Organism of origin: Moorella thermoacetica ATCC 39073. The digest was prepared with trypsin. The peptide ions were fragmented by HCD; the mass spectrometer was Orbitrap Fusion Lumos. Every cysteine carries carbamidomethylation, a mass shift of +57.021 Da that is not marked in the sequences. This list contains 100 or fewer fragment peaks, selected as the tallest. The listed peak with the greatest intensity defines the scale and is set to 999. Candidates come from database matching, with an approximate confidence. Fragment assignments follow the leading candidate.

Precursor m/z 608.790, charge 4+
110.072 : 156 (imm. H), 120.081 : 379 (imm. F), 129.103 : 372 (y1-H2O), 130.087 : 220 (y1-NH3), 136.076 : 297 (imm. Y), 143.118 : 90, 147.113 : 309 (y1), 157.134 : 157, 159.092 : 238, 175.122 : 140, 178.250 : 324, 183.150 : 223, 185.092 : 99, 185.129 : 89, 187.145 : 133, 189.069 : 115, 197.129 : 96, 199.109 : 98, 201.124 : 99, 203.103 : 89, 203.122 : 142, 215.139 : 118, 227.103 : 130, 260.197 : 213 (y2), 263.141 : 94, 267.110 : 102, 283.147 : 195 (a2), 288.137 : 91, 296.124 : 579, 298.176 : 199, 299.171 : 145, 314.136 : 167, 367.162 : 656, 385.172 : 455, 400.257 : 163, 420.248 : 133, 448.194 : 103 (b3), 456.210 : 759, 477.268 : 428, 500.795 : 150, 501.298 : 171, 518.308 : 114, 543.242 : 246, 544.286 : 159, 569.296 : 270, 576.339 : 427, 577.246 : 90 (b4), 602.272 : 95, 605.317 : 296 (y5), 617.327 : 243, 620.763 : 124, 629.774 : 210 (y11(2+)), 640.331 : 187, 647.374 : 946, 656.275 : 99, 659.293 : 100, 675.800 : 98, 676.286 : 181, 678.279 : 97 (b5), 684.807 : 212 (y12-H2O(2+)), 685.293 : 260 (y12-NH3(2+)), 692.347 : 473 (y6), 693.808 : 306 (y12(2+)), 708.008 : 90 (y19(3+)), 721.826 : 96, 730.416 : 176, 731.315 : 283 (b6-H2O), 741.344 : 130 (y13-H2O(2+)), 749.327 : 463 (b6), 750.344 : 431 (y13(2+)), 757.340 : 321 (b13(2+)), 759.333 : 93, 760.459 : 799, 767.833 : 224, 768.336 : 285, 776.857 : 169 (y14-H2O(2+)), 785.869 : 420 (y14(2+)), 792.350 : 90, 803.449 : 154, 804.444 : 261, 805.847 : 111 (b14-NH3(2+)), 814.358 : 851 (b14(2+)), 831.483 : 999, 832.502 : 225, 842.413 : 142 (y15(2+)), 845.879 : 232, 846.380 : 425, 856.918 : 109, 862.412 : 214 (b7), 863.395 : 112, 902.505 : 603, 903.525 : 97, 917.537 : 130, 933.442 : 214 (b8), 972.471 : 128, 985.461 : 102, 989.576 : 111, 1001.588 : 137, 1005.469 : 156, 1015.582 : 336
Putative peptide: FYHETAIAIQVSDNLSSEELK with a potassium ion in place of a proton (+37.956 Da) (unlocalised)
Estimated probability: 0.90